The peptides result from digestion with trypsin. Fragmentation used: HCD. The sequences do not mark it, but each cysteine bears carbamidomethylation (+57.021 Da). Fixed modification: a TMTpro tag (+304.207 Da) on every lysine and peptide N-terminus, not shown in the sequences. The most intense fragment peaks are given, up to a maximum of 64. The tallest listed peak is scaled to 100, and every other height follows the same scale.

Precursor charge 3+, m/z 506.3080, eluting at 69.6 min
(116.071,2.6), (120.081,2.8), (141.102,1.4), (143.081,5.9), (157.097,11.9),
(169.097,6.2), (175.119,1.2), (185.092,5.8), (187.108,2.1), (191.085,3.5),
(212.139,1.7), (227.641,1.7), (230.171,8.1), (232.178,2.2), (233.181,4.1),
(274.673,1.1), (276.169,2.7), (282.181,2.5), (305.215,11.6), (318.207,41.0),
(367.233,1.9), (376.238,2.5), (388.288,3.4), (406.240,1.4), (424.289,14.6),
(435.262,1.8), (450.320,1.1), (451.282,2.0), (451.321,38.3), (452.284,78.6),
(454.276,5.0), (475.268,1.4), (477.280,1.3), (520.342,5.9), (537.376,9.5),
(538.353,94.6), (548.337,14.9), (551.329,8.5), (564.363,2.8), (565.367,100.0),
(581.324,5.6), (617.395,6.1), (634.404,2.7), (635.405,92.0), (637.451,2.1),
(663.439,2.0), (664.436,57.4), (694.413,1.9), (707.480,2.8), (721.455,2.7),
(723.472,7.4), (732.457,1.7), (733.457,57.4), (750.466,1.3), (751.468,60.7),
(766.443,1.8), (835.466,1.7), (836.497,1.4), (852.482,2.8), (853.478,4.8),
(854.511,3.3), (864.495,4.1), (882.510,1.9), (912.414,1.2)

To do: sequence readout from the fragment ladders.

Converting the precursor at m/z 506.3080 (3+) to neutral mass gives 1515.902 Da.

y series, reading in from the C-terminus, initial value water plus a proton (19.018):
y1 451.321: +432.303 = K(+304.21)
y2 538.353: +87.032 = S
y3 635.405: +97.052 = P
y4 766.443: +131.038 = M
y5 853.478: +87.035 = S
Remainder from the last y ion to MH+: 663.43 = a gap, not read here

b series read N-terminus first; origin at a proton (1.007):
b1 452.284: +451.277 = F with the terminal +304.21
b2 565.367: +113.083 = L/I
b3 664.436: +99.069 = V
b4 751.468: +87.032 = S
b5 882.510: +131.042 = M
Final b -> MH+ less water: 616.39 = a gap, not read here

With a calculated mass of 1515.898 Da, FLVSMPSK is the matched peptide. The mass differences alone cannot distinguish L from I.

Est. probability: 0.99
Assignments:
m/z 120.081: immonium F
m/z 157.097: internal PS-CO
m/z 169.097: internal VS-H2O
m/z 185.092: internal PS
m/z 187.108: internal VS
m/z 305.215: whole tag
m/z 318.207: y3(2+)
m/z 424.289: a1
m/z 451.321: y1
m/z 452.284: b1
m/z 520.342: y2-H2O
m/z 537.376: a2
m/z 538.353: y2
m/z 565.367: b2
m/z 617.395: y3-H2O
m/z 635.405: y3
m/z 664.436: b3
m/z 723.472: a4
m/z 733.457: b4-H2O
m/z 751.468: b4
m/z 766.443: y4
m/z 835.466: y5-H2O
m/z 853.478: y5
m/z 854.511: a5
m/z 864.495: b5-H2O
m/z 882.510: b5